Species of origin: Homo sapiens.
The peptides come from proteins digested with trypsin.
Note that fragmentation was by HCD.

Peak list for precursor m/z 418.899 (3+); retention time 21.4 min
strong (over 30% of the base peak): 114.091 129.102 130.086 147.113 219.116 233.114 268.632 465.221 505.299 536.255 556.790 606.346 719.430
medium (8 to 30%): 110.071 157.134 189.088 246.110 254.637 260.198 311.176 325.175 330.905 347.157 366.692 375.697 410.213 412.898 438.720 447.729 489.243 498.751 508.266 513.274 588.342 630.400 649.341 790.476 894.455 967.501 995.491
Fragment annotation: y1 +K = 147.113; y2 +I = 260.198; y5 +SGT = 505.299; y6 +T = 606.346; y7 +L = 719.430; y8 +A = 790.476; b3 +(ac)-REH = 465.221; b3^2 = 233.114; b4 +A = 536.255; b4^2 = 268.632; b5 +L = 649.341; b5^2 = 325.175; b6^2 +T = 375.697; b8^2 +SG = 447.729; b9 +T = 995.491; y1-H2O = 129.102; y1-NH3 = 130.086; y6-H2O = 588.342; b6-H2O^2 = 366.692; b7-H2O^2 = 410.213; b8-H2O^2 = 438.720; b9-H2O^2 = 489.243; a4 = 508.266; a9 = 967.501; precursor-H2O^3 = 412.898; internal-TS = 189.088; internal-TSG = 246.110; internal-TSGT = 347.157; immonium H = 110.071
Candidate peptides: {"(ac)-REHALTSGTIK": 0.99}
Chemical formula: C53H91N17O18
Theoretical neutral mass: 1253.6728 Da
Bonds covered: 7 of 10
Protein: Elongin-C (ELOC, Q15369)
Residues: 33-43
Observed mass: 1253.675 Da